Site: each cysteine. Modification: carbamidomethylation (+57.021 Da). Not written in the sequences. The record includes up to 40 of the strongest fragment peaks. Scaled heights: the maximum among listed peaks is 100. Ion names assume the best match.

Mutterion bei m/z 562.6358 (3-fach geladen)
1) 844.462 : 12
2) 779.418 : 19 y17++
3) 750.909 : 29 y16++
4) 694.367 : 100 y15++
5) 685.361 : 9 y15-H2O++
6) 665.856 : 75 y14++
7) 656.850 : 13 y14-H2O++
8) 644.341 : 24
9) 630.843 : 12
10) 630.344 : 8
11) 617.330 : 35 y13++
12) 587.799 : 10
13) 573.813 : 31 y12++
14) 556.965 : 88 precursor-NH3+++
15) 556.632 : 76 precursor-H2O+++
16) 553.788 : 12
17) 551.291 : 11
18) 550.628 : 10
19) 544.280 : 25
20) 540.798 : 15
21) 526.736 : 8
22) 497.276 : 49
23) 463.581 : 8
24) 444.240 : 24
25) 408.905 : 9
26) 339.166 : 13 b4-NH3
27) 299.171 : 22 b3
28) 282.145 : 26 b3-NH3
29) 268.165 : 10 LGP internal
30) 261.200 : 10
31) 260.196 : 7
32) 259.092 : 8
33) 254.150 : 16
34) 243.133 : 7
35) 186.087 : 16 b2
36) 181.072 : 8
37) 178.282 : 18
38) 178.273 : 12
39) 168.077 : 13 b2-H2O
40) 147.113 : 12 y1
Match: QGLGPSGTSGARKPASSK (0.90)
PTMs: none | Elemental formula: C69H120N24O25 | Calculated mass: 1684.8856 Da | Precursor error: -0.0 ppm | Explained intensity: 65% | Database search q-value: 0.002 | Protein match: General transcription factor 3C polypeptide 5 (GTF3C5, Q9Y5Q8) | Stretches of unproven order: G7-S17

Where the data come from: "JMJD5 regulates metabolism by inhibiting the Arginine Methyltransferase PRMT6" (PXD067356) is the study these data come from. Organisms in this study: Homo sapiens and Mus musculus. Recorded for this sample: genotype: JMJD5 wild type. Protease: trypsin. Instrument and fragmentation method: Orbitrap Fusion Lumos, HCD.